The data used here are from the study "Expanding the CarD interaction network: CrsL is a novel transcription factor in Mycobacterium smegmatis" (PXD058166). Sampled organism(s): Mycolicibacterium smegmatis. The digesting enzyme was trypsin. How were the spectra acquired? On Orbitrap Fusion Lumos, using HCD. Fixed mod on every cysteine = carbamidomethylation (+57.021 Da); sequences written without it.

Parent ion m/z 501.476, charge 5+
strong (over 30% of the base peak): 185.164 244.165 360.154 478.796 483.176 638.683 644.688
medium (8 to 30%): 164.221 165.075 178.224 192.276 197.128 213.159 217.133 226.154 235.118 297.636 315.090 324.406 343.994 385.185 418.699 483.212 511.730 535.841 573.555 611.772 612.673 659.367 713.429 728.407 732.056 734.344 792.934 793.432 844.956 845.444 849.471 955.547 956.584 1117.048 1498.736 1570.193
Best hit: LVPFDPHLEEGAEISLDRLKPK (90%)
Elemental formula: C114H183N29O34
Monoisotopic mass: 2502.3482 Da
Cleavages seen: 8 of 21
Protein: ATPases involved in chromosome partitioning (MSMEI_0949, I7G4I1)
Position in protein: 381-402
Observed mass: 2502.344 Da
Explained peaks: 644.688 (y17+++), 360.154 (internal PFD), 185.164 (a2+), 478.796 (y8++), 244.165 (y2+), 849.471 (y15++), 213.159 (b2+), 793.432 (y14++ M+1), 732.056 (y19+++), 226.154 (y2-H2O+), 792.934 (y14++), 728.407 (y13++), 956.584 (y8+)